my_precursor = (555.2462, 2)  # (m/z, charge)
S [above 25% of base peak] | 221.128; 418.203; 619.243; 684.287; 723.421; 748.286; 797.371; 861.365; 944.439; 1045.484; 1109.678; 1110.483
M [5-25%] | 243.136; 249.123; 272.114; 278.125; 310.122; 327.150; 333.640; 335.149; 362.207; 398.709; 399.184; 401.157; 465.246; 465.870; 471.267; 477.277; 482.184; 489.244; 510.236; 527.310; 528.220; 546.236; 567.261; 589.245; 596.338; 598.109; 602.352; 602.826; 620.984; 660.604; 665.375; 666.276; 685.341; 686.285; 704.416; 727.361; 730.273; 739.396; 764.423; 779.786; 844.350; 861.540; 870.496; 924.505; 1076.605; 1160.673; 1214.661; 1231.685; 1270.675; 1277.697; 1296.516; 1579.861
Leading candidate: TFLEHM[Oxidation]C[Carbamidomethyl]R, 0.99
Modified residues: oxidation on M6 and carbamidomethylation on C7
Chemical formula: C46H72N14O14S2
Source protein: Pyruvate kinase PKM (Pkm, P52480)
Specificity: one end was not made by the enzyme
Peak labels:
335.149  y2
482.184  y3
619.243  y4
310.122  y4(2+)
748.286  y5
861.365  y6
249.123  b2
362.207  b3
278.125  y4-64(2+)
684.287  y5-64
730.273  y5-18
797.371  y6-64
844.350  y6-17
944.439  y7-64
221.128  a2
546.236  p-18(2+)

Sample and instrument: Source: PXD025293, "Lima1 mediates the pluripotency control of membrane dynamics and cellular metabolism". The sample is from Mus musculus. Conditions of this sample: treatment: proximity-dependent biotinylation of Lima1 interactors; extract: anti-biotin antibody enrichment of biotinylated peptides. The protease here was trypsin. Acquisition was done on timsTOF Pro. These are deconvoluted peaks, so an ion of higher charge, the precursor included, can appear at its 1+ m/z.